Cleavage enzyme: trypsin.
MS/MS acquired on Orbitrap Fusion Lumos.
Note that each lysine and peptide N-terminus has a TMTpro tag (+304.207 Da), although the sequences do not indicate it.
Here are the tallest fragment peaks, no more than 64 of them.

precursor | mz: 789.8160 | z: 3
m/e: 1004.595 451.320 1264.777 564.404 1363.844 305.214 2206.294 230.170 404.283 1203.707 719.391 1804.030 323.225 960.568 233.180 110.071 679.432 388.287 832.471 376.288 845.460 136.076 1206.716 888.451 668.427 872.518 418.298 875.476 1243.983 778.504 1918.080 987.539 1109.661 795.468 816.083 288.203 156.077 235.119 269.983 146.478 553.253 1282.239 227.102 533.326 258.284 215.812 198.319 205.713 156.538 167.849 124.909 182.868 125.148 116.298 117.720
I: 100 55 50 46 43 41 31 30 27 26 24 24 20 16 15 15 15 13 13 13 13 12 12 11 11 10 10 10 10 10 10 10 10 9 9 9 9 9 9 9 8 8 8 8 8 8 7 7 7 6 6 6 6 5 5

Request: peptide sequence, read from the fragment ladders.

Given a precursor m/z of 789.8160 and a charge of 3+, the neutral mass equals 2366.426 Da.

y-ion series, C-terminus onward, starting at 19.018 (water plus a proton):
y1 451.320: +432.302 = K(+304.21)
y2 564.404: +113.084 = L/I
y3 679.432: +115.028 = D
y4 778.504: +99.072 = V
y6 1004.595: +226.091 = possibly E + P (order not shown)
From the last y ion up to MH+: 1362.84 = a gap (residues unknown)

b ions in order from the N-terminus, measured from a proton (1.007):
b1 404.283: +403.276 = V with the terminal +304.21
b2 533.326: +129.043 = E
b 719.391: +186.065 = possibly W, or A + D, or E + G (order not shown)
b 832.471: +113.080 = L/I
b 1264.777: +432.306 = K(+304.21)
b 1363.844: +99.067 = V
b 1804.030: +440.186 = a gap (residues unknown)
The whole peptide (MH+ - H2O) lies 545.39 above the last b ion, matching possibly K(+304.21) + L/I (order not shown)

So far the sequence reads VE<186.065>LKV<226.091>VDLK, with masses in place of the unread parts. L stands for leucine or isoleucine, which have the same mass.

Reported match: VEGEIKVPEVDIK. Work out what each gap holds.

- GE: calculated 186.064, observed 186.065
- PE: calculated 226.095, observed 226.091
Total: 2366.424 Da calculated, 2366.426 Da from the precursor.

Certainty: 99%
Fragment ions: 227.10 (int(PE)) | 305.21 (cleaved tag) | 376.29 (a1) | 404.28 (b1) | 451.32 (y1) | 533.33 (b2) | 564.40 (y2) | 679.43 (y3) | 719.39 (b4) | 778.50 (y4) | 795.47 (b9++) | 832.47 (b5) | 1004.60 (y6) | 1264.78 (b6) | 1363.84 (b7) | 1804.03 (b11)